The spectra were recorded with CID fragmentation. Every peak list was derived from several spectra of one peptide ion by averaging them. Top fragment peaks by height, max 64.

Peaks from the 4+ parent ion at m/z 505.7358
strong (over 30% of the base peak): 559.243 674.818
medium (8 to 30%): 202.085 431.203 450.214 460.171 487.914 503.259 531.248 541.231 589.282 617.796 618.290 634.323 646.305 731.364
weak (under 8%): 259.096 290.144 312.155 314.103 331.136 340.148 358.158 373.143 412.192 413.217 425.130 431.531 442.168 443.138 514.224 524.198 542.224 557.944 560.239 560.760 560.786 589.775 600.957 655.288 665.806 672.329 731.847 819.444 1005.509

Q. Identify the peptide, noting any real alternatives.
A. SNEEVLGGGGDGEGKSKEDR - firm

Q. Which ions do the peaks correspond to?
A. 202.085: b2 | 259.096: internal-EE | 314.103: b3-NH3 | 373.143: internal-NEE | 431.203: y13+++ | 431.531: y13+++ isotope | 442.168: b4-H2O | 450.214: y14+++ | 460.171: b4 | 487.914: y15+++ | 503.259: y9++ | 531.248: a5 | 541.231: b5-H2O | 542.224: b5-NH3 | 559.243: b5 | 560.239: b5 isotope | 589.282: y11++ | 589.775: y11++ isotope | 617.796: y12++ | 618.290: y12++ isotope | 634.323: y5 | 646.305: y13++ | 665.806: y14-H2O++ | 672.329: b6 | 674.818: y14++ | 731.364: y15++ | 819.444: y7 | 1005.509: y9

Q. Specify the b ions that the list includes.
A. b2, b4, b5 and b6.